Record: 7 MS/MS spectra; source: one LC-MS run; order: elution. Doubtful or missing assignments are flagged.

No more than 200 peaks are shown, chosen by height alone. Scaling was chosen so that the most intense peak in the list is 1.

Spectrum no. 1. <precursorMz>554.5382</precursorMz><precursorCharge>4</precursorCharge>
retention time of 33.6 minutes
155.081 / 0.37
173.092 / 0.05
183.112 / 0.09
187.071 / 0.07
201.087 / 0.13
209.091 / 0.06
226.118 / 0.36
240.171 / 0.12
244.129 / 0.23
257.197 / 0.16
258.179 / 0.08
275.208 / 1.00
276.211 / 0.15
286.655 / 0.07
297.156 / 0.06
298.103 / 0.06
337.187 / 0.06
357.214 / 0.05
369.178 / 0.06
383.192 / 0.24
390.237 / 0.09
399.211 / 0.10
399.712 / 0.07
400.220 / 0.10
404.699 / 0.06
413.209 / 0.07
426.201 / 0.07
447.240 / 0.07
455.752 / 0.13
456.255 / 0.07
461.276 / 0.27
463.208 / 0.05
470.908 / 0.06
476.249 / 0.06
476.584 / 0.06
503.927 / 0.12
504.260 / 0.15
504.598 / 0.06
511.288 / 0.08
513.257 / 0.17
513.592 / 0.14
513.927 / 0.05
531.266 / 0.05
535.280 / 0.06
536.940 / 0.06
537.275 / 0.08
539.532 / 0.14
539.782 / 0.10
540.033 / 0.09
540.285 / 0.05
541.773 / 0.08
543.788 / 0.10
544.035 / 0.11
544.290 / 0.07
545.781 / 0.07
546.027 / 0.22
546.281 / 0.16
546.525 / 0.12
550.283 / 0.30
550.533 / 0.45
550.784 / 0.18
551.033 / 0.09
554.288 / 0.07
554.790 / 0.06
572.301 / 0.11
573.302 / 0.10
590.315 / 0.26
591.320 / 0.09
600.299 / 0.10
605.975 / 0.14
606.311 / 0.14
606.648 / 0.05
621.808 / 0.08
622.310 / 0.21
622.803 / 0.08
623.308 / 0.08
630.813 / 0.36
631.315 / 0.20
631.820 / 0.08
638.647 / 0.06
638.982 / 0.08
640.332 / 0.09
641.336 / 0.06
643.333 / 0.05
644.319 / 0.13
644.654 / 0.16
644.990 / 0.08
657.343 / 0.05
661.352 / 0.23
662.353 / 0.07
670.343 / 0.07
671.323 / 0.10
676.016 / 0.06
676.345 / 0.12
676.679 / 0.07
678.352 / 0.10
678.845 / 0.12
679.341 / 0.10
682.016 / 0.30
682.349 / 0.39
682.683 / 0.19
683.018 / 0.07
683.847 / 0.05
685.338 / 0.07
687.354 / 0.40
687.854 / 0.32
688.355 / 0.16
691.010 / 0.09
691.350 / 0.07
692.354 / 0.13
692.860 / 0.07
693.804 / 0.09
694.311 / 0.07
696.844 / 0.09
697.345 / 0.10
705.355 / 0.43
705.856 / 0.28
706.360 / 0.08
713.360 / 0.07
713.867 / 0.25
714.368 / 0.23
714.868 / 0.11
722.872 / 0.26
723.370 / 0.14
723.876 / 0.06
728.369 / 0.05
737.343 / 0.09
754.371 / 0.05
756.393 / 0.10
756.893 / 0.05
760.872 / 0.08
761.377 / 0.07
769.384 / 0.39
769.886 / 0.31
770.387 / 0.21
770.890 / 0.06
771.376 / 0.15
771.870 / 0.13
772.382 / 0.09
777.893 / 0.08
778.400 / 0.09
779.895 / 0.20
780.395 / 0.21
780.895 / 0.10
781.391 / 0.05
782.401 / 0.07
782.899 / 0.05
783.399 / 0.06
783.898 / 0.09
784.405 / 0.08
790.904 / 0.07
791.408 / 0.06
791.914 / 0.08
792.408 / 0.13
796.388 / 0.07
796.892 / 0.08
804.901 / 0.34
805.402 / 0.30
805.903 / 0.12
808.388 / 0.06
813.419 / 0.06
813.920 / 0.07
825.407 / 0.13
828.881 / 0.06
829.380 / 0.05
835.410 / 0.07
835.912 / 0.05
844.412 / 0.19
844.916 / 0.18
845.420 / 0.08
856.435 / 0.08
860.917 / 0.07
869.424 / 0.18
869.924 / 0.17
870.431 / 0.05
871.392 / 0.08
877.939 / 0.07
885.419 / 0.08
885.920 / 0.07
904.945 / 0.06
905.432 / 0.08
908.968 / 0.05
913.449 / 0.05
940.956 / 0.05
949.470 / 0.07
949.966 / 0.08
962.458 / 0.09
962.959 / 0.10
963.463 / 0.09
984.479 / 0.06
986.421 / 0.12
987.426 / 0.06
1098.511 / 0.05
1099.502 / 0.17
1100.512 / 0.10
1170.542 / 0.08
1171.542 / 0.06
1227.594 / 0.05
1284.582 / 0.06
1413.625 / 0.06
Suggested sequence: (carb)-KLDKENALDRAEQAEADKK
ID confidence: possible, 50%
Other candidates: (carb)-KLDKENAIDRAEQAEADKK, possible, 50%
Leucine and isoleucine cannot be told apart here.
Fragment assignments (top candidate): 275.208 = y2, 390.237 = y3, 461.276 = y4, 590.315 = y5, 661.352 = y6, 630.813 = y11^2, 687.354 = y12^2, 722.872 = y13^2, 779.895 = y14^2, 844.412 = y15^2, 605.975 = y16^3, 644.319 = y17^3, 682.016 = y18^3, 713.867 = b12^2, 476.249 = b12^3, 777.893 = b13^2, 813.419 = b14^2, 877.939 = b15^2, 913.449 = b16^2, 258.179 = y2-NH3, 572.301 = y5-H2O, 286.655 = y5-H2O^2, 621.808 = y11-H2O^2, 678.352 = y12-H2O^2, 678.845 = y12-NH3^2, 771.376 = y14-NH3^2, 835.410 = y15-H2O^2, 383.192 = b3-NH3, 511.288 = b4-NH3, 640.332 = b5-NH3, 754.371 = b6-NH3, 825.407 = b7-NH3, 413.209 = b7-NH3^2, 705.355 = b12-NH3^2, 769.384 = b13-NH3^2, 804.901 = b14-NH3^2, 869.424 = b15-NH3^2, 904.945 = b16-NH3^2, 962.458 = b17-NH3^2, 257.197 = a2, 550.283 = parent-NH3^4, 173.092 = int AE-CO, 187.071 = int AD, 201.087 = int AE, 244.129 = int DK, 357.214 = int LDK, 456.255 = int ALDR, 276.211 = y2 M+1, 476.584 = b12^3 M+1, 550.533 = parent-NH3^4 M+1, 550.784 = parent-NH3^4 M+2, 551.033 = parent-NH3^4 M+3, 591.320 = y5 M+1, 606.311 = y16^3 M+1, 606.648 = y16^3 M+2, 631.315 = y11^2 M+1, 631.820 = y11^2 M+2, 641.336 = b5-NH3 M+1, 644.654 = y17^3 M+1, 644.990 = y17^3 M+2, 662.353 = y6 M+1, 679.341 = y12-NH3^2 M+1, 682.349 = y18^3 M+1, 682.683 = y18^3 M+2, 683.018 = y18^3 M+3, 687.854 = y12^2 M+1, 688.355 = y12^2 M+2, 705.856 = b12-NH3^2 M+1, 706.360 = b12-NH3^2 M+2, 714.368 = b12^2 M+1, 714.868 = b12^2 M+2, 723.370 = y13^2 M+1, 723.876 = y13^2 M+2, 769.886 = b13-NH3^2 M+1, 770.387 = b13-NH3^2 M+2, 770.890 = b13-NH3^2 M+3, 778.400 = b13^2 M+1, 780.395 = y14^2 M+1, 780.895 = y14^2 M+2, 781.391 = y14^2 M+3, 805.402 = b14-NH3^2 M+1, 805.903 = b14-NH3^2 M+2, 813.920 = b14^2 M+1, 835.912 = y15-H2O^2 M+1, 844.916 = y15^2 M+1, 845.420 = y15^2 M+2, 869.924 = b15-NH3^2 M+1, 870.431 = b15-NH3^2 M+2, 962.959 = b17-NH3^2 M+1, 963.463 = b17-NH3^2 M+2

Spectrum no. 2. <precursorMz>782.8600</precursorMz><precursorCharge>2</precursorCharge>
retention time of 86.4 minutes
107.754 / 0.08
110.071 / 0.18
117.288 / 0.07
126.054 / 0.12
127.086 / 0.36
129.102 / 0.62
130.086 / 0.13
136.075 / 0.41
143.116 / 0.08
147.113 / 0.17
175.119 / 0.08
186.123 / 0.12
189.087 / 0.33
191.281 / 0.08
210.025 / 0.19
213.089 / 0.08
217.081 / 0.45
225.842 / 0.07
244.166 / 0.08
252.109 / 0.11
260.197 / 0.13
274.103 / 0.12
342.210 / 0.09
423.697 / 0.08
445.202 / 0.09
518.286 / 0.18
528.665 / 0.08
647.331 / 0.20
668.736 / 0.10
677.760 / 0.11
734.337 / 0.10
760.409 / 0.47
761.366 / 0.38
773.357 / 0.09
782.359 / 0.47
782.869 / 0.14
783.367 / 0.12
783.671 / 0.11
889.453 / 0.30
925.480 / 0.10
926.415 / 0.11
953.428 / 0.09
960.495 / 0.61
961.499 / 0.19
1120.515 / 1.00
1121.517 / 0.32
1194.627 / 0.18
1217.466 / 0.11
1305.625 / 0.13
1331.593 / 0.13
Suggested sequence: (carb)-SEGKC(cam)AELEEELK
ID confidence: possible, 55%
Other candidates: SEGK(carb)C(cam)AELEEELK, possible, 45%
The fragments leave the site open.
Fragment assignments (top candidate): 147.113 = y1, 260.197 = y2, 518.286 = y4, 647.331 = y5, 760.409 = y6, 889.453 = y7, 960.495 = y8, 1120.515 = y9, 1305.625 = y11, 445.202 = b4, 129.102 = y1-H2O, 130.086 = y1-NH3, 961.499 = y8 M+1, 1121.517 = y9 M+1

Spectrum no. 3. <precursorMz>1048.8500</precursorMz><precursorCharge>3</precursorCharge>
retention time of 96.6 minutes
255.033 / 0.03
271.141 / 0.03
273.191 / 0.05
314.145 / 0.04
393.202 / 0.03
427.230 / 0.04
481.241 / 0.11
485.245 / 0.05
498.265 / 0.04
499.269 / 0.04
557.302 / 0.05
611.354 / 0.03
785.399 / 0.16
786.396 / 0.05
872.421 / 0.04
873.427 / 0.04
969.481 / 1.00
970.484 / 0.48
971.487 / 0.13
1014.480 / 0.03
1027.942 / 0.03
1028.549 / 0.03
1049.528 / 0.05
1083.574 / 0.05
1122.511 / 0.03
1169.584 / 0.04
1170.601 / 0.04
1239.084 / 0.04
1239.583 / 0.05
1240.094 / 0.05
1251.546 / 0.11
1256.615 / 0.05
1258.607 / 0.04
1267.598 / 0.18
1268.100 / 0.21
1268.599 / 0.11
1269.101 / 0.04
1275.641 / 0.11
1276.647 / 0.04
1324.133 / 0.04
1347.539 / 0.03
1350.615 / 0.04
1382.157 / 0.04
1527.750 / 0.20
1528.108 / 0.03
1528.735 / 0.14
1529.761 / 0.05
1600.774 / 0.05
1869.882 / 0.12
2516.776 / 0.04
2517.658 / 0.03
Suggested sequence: IAAQNLGPASGHGTPASSPSSSSLPSPMSPTPR
ID confidence: probable, 90%
Fragment assignments: 557.302 = y5, 785.399 = y7, 393.202 = y7^2, 872.421 = y8, 969.481 = y9, 485.245 = y9^2, 1169.584 = y11, 1256.615 = y12, 1527.750 = y15, 1869.882 = y19, 1014.480 = y21^2, 1239.084 = y26^2, 1267.598 = y27^2, 1324.133 = y28^2, 498.265 = b5, 611.354 = b6, 1275.641 = b14, 481.241 = b5-NH3, 1258.607 = b14-NH3, 1600.774 = b18-NH3, 271.141 = int AAQ, 314.145 = int AQN, 427.230 = int AQNL, 786.396 = y7 M+1, 873.427 = y8 M+1, 970.484 = y9 M+1, 971.487 = y9 M+2, 1239.583 = y26^2 M+1, 1240.094 = y26^2 M+2, 1268.100 = y27^2 M+1, 1268.599 = y27^2 M+2, 1269.101 = y27^2 M+3, 1276.647 = b14 M+1

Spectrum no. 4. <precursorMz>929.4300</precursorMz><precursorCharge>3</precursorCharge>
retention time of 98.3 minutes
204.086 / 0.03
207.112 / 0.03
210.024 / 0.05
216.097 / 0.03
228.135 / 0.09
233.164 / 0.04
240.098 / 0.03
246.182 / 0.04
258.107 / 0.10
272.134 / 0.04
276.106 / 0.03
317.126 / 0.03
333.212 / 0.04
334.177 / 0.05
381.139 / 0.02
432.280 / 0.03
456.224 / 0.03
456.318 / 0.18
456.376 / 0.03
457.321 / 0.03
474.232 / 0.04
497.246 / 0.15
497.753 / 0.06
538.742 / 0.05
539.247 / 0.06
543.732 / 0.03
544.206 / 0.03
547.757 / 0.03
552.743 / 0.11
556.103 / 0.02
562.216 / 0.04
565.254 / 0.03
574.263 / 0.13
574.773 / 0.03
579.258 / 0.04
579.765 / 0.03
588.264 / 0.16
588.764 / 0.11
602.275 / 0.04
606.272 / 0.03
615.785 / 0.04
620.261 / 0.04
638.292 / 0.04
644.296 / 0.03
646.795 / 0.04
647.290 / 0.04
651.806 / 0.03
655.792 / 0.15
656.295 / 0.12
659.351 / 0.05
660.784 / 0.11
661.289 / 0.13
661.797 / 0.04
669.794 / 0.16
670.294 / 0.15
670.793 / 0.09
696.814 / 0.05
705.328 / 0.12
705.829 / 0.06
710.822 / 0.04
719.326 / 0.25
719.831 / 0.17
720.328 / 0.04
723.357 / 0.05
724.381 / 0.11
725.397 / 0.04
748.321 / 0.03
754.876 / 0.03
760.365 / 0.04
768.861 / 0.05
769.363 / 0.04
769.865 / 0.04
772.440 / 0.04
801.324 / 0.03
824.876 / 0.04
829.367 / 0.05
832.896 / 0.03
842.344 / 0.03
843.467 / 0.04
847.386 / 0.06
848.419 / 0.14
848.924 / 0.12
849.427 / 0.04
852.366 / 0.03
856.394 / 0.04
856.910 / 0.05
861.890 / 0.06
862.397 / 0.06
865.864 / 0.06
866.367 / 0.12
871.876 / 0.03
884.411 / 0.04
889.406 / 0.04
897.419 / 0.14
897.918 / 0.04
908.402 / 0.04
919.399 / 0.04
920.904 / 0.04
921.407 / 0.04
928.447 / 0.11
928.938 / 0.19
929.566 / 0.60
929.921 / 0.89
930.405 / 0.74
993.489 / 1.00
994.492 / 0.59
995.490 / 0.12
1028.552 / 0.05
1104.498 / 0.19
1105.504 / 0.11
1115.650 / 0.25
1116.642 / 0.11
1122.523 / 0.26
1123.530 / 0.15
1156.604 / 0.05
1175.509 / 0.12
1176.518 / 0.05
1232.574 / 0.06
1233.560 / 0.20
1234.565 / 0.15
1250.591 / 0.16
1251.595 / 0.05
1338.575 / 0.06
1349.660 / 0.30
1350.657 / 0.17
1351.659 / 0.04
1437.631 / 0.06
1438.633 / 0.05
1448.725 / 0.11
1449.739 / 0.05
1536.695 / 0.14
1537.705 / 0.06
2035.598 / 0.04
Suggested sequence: EDRKDGSC(cam)GVAYVVQEPGDYEVSVK
ID confidence: probable, 90%
Fragment assignments: 246.182 = y2, 333.212 = y3, 432.280 = y4, 724.381 = y6, 993.489 = y9, 497.246 = y9^2, 1122.523 = y10, 1250.591 = y11, 1349.660 = y12, 1448.725 = y13, 644.296 = b5, 552.743 = b10^2, 1175.509 = b11, 588.264 = b11^2, 1338.575 = b12, 669.794 = b12^2, 1437.631 = b13, 719.326 = b13^2, 1536.695 = b14, 768.861 = b14^2, 832.896 = b15^2, 897.419 = b16^2, 1232.574 = y11-H2O, 1233.560 = y11-NH3, 543.732 = b10-H2O^2, 579.258 = b11-H2O^2, 660.784 = b12-H2O^2, 661.289 = b12-NH3^2, 710.822 = b13-NH3^2, 1104.498 = b20-H2O^2, 228.135 = int VQ, 240.098 = int QE-H2O, 258.107 = int QE, 272.134 = int DR, 317.126 = int C(cam)GV, 334.177 = int VAY, 562.216 = int PGDYE, 579.765 = b11-H2O^2 M+1, 588.764 = b11^2 M+1, 670.294 = b12^2 M+1, 670.793 = b12^2 M+2, 719.831 = b13^2 M+1, 720.328 = b13^2 M+2, 769.363 = b14^2 M+1, 769.865 = b14^2 M+2, 897.918 = b16^2 M+1, 994.492 = y9 M+1, 995.490 = y9 M+2, 1123.530 = y10 M+1, 1176.518 = b11 M+1, 1234.565 = y11-NH3 M+1, 1251.595 = y11 M+1, 1350.657 = y12 M+1, 1351.659 = y12 M+2, 1438.633 = b13 M+1, 1449.739 = y13 M+1, 1537.705 = b14 M+1

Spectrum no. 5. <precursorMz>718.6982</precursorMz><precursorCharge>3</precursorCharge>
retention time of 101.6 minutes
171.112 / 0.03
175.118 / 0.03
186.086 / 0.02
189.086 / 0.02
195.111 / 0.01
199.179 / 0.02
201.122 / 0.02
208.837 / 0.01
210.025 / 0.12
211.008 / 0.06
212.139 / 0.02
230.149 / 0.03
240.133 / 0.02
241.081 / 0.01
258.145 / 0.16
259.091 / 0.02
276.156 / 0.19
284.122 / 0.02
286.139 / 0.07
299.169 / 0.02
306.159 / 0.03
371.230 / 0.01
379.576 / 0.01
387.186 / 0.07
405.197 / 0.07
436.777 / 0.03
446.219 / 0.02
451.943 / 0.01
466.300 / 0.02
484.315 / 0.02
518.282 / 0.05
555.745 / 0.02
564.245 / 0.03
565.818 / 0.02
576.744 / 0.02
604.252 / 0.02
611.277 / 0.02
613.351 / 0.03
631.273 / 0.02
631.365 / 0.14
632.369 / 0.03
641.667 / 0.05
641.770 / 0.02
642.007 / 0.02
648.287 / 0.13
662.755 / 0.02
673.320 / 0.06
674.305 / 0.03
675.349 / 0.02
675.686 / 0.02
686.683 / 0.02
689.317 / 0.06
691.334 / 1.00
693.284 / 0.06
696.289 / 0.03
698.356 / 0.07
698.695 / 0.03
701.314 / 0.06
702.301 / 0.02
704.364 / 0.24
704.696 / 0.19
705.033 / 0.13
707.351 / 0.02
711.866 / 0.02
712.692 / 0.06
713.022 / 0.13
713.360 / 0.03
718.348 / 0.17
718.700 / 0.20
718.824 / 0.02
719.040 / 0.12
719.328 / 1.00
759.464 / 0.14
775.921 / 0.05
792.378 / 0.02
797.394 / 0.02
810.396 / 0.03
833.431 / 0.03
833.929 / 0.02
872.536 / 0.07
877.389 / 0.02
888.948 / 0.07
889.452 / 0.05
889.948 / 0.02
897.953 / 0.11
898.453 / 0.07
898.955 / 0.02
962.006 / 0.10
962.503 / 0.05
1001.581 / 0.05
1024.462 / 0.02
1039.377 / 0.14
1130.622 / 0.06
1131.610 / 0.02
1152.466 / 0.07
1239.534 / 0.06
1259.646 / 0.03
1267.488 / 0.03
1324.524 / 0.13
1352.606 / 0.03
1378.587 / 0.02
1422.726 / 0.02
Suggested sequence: (carb)-STKEDKYEEEIKLLEEK
ID confidence: confident, 99%
Fragment assignments: 276.156 = y2, 405.197 = y3, 518.282 = y4, 631.365 = y5, 759.464 = y6, 872.536 = y7, 436.777 = y7^2, 1001.581 = y8, 1130.622 = y9, 565.818 = y9^2, 1259.646 = y10, 1422.726 = y11, 711.866 = y11^2, 775.921 = y12^2, 833.431 = y13^2, 897.953 = y14^2, 962.006 = y15^2, 641.667 = y15^3, 675.349 = y16^3, 604.252 = b5, 1024.462 = b8, 641.770 = b10^2, 258.145 = y2-H2O, 387.186 = y3-H2O, 613.351 = y5-H2O, 371.230 = y6-H2O^2, 888.948 = y14-H2O^2, 877.389 = b7-H2O, 1378.587 = b11-NH3, 689.317 = b11-H2O^2, 810.396 = b13-NH3^2, 712.692 = parent-H2O^3, 713.022 = parent-NH3^3, 718.700 = parent^3, 484.315 = int EIKL, 632.369 = y5 M+1, 642.007 = y15^3 M+1, 675.686 = y16^3 M+1, 713.360 = parent-NH3^3 M+1, 719.040 = parent^3 M+1, 833.929 = y13^2 M+1, 889.452 = y14-H2O^2 M+1, 889.948 = y14-H2O^2 M+2, 898.453 = y14^2 M+1, 898.955 = y14^2 M+2, 962.503 = y15^2 M+1

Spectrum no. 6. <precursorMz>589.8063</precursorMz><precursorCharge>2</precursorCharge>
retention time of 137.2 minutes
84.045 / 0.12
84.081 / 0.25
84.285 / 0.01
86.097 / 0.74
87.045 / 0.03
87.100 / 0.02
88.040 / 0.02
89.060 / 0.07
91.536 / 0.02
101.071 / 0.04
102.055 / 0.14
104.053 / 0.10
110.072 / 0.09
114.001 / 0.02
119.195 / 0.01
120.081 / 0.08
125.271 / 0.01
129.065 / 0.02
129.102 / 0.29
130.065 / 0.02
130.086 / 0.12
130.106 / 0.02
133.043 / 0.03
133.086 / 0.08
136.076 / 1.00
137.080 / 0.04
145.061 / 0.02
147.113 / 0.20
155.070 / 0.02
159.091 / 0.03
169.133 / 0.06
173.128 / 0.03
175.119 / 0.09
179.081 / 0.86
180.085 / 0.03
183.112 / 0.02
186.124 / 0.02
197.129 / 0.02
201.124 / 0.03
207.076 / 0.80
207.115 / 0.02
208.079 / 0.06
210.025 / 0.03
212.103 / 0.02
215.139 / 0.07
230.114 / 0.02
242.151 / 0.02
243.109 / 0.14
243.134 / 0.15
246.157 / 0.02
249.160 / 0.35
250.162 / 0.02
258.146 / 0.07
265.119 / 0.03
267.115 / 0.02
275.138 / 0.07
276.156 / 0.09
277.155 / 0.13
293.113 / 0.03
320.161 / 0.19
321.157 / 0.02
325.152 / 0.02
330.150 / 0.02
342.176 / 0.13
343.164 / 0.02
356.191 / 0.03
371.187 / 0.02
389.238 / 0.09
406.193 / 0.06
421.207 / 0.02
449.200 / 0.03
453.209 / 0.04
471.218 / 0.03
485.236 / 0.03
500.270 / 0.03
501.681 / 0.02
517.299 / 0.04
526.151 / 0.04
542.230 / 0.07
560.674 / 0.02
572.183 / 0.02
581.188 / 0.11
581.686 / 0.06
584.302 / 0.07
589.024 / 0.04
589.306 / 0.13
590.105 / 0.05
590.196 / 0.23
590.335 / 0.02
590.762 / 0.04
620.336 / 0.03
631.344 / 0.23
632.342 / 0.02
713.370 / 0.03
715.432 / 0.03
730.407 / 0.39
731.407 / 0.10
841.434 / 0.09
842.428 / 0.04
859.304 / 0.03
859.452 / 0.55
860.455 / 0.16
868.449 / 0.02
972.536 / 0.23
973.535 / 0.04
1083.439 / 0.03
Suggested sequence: (carb)-YLEVNQLEK
ID confidence: confident, 99%
Fragment assignments: 147.113 = y1, 276.156 = y2, 389.238 = y3, 517.299 = y4, 631.344 = y5, 730.407 = y6, 859.452 = y7, 972.536 = y8, 207.076 = b1, 320.161 = b2, 449.200 = b3, 129.102 = y1-H2O, 130.086 = y1-NH3, 258.146 = y2-H2O, 500.270 = y4-NH3, 841.434 = y7-H2O, 179.081 = a1, 421.207 = a3, 215.139 = int LE-CO, 242.151 = int QL, 243.109 = int NQ, 243.134 = int LE, 325.152 = int EVN-H2O, 342.176 = int VNQ, 343.164 = int EVN, 356.191 = int NQL, 471.218 = int EVNQ, 485.236 = int NQLE, 84.045 = E-H2O immonium, 84.081 = K-NH3 immonium, 86.097 = L/I immonium, 101.071 = Q immonium, 102.055 = E immonium, 136.076 = Y immonium, 87.100 = L/I immonium M+1, 130.106 = y1-H2O M+1, 137.080 = Y immonium M+1, 180.085 = a1 M+1, 208.079 = b1 M+1, 632.342 = y5 M+1, 731.407 = y6 M+1, 860.455 = y7 M+1, 973.535 = y8 M+1

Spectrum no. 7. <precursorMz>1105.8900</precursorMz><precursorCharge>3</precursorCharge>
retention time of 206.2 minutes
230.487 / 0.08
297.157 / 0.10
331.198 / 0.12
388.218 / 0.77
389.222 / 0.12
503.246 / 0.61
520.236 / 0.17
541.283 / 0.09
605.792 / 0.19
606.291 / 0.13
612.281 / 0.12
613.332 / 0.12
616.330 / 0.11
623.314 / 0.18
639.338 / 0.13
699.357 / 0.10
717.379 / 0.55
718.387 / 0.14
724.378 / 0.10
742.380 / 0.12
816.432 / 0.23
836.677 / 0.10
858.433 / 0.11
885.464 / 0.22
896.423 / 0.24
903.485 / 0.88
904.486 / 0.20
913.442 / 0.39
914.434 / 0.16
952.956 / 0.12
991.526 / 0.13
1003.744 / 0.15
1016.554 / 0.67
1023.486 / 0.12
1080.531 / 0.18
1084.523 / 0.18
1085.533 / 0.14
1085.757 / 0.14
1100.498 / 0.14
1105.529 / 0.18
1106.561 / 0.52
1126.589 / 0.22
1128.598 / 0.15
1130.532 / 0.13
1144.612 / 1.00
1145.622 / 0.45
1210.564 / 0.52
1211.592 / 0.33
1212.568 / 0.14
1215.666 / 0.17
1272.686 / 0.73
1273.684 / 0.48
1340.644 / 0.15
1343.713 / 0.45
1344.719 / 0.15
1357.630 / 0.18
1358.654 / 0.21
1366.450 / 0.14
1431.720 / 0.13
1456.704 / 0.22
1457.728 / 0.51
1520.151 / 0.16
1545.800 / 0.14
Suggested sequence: GAGLEGGVTGNPAEFVVNTSNAGAGALSVTIDGPSK selected as M+1
ID confidence: probable, 90%
Fragment assignments: 331.198 = y3, 388.218 = y4, 503.246 = y5, 616.330 = y6, 717.379 = y7, 816.432 = y8, 903.485 = y9, 1016.554 = y10, 1144.612 = y12, 1215.666 = y13, 1272.686 = y14, 1343.713 = y15, 742.380 = b9, 913.442 = b11, 1210.564 = b14, 1357.630 = b15, 1456.704 = b16, 699.357 = y7-H2O, 885.464 = y9-H2O, 1126.589 = y12-H2O, 623.314 = b8-H2O, 896.423 = b11-NH3, 389.222 = y4 M+1, 718.387 = y7 M+1, 904.486 = y9 M+1, 1145.622 = y12 M+1, 1273.684 = y14 M+1, 1344.719 = y15 M+1

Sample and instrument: Sample from Homo sapiens. Extracellular matrix remodelling in varicose saphenous veins was compared with normal saphenous veins using proteomics. ECM proteins were sequentially extracted with NaCl and guanidine hydrochloride from tissue of six patients per group. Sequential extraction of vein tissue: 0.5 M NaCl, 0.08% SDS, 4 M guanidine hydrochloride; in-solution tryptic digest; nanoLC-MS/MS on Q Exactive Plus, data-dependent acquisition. The sample: material: saphenous vein tissue; clinical group: varicose vein; extract: 4 M guanidine hydrochloride extract. Note that fragmentation was by HCD.